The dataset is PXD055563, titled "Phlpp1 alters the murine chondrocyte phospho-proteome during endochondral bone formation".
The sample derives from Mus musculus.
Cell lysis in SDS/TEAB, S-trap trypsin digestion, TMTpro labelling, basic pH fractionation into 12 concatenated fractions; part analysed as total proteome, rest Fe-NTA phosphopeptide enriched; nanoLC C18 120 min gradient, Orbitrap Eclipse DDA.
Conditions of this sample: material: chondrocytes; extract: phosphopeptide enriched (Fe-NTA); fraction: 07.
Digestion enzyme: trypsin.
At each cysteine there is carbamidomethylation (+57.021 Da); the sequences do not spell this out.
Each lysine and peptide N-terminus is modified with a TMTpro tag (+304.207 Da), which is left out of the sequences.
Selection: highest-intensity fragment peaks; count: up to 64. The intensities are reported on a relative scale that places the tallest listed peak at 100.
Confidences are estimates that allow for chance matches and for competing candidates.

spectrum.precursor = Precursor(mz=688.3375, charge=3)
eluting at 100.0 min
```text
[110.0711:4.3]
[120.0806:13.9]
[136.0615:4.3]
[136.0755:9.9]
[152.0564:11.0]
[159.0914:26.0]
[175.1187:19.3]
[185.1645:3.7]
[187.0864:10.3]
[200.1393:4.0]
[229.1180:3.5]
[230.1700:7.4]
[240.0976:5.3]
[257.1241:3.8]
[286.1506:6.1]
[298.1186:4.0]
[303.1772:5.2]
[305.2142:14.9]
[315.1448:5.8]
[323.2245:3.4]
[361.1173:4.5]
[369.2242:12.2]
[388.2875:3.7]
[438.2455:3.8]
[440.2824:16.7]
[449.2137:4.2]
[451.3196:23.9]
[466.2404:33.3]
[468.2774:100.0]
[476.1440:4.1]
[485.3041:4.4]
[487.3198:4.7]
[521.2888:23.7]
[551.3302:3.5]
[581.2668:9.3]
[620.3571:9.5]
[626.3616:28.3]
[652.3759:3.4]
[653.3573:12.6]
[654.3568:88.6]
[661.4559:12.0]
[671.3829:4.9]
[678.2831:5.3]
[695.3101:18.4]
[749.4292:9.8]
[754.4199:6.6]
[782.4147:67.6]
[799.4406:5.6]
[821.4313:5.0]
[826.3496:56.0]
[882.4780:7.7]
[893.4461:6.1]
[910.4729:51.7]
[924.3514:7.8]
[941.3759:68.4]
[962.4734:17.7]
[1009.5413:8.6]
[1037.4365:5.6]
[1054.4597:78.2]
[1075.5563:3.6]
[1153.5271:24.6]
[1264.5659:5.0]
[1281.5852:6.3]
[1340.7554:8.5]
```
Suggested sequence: YWQQVIDMNDYQR
Certainty: very strong
Modifications: only the fixed ones | Formula: C86[13C]7H136N22[15N]2O27S | Theoretical neutral mass: 2061.9903 Da | Share of listed intensity explained: 77% | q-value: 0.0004 | Observed mass: 2061.991 Da | Order taken from the database: none
Fragment assignments: 175.1187 (y1 +R), 303.1772 (y2 +Q), 466.2404 (y3 +Y), 581.2668 (y4 +D), 695.3101 (y5 +N), 826.3496 (y6 +M), 941.3759 (y7 +D), 1054.4597 (y8 +I), 1153.5271 (y9 +V), 1281.5852 (y10 +Q), 468.2774 (b1 +Y), 654.3568 (b2 +W), 782.4147 (b3 +Q), 910.4729 (b4 +Q), 1009.5413 (b5 +V), 286.1506 (y2-NH3), 449.2137 (y3-NH3), 678.2831 (y5-NH3), 924.3514 (y7-NH3), 1037.4365 (y8-NH3), 1264.5659 (y10-NH3), 893.4461 (b4-NH3), 440.2824 (a1), 626.3616 (a2), 754.4199 (a3), 882.4780 (a4), 229.1180 (internal ID), 257.1241 (internal QQ), 315.1448 (internal WQ), 361.1173 (internal DMN), 476.1440 (internal DMND), 136.0755 (imm. Y), 159.0914 (imm. W), 305.2142 (whole tag)